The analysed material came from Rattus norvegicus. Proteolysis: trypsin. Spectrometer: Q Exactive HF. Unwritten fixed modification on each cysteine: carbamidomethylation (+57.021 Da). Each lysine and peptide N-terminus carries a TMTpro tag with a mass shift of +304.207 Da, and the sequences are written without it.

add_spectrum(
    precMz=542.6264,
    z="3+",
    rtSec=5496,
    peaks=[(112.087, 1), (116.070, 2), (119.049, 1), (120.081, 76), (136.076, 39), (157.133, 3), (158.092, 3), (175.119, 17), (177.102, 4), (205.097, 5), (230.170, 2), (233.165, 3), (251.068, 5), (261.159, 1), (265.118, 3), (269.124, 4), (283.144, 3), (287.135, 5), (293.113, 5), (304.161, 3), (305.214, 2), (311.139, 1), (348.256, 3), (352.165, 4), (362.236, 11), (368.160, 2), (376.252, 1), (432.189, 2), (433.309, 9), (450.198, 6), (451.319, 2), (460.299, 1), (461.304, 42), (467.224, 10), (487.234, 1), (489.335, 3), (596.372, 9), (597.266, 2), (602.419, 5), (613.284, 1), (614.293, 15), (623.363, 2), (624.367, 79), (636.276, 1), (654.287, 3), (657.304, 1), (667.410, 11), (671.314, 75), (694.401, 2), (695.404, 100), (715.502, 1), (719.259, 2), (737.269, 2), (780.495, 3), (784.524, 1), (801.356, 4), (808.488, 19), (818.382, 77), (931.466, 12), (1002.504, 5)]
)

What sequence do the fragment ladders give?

Neutral precursor mass: 1624.857 Da, from m/z 542.6264 at charge 3+.

y-ion series, C-terminus onward, starting at 19.018 (water plus a proton):
y1 175.119: +156.101 = R
y2 304.161: +129.042 = E
y3 467.224: +163.063 = Y
y4 614.293: +147.069 = F
y5 671.314: +57.021 = G
y6 818.382: +147.068 = F
y7 931.466: +113.084 = L/I
y8 1002.504: +71.038 = A
MH+ exceeds the last y ion by 623.36, corresponding to a gap that could be R + Y, after taking off the terminal +304.21

In the b series, reading runs from the N-terminus and begins at a proton (1.007):
b1 362.236: +361.229 = G with the terminal +304.21
b2 461.304: +99.068 = V
b3 624.367: +163.063 = Y
b4 695.404: +71.037 = A
b5 808.488: +113.084 = L/I

Sequence matched: GVYAIFGFYER (theoretical mass 1624.857 Da). The ladders do not distinguish L from I.

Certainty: 99%
Identified fragments:
b4	695.40
b3	624.37
y6	818.38
imm. F	120.08
y5	671.31
b2	461.30
imm. Y	136.08
b5	808.49
y1	175.12
y4	614.29
y7	931.47
b1	362.24
a4	667.41
y3	467.22
a3	596.37
a2	433.31
y3-NH3	450.20
YE internal	293.11
FG internal	205.10
y8	1002.50
y2-NH3	287.14
FG-CO internal	177.10
FGF internal	352.17
y6-NH3	801.36
a5	780.50
y2	304.16
YE-CO internal	265.12
y1-NH3	158.09
FY-CO internal	283.14
y5-NH3	654.29
IF-CO internal	233.17
GFY internal	368.16
y4-NH3	597.27
intact tag	305.21
imm. R-NH3	112.09
FY internal	311.14
IF internal	261.16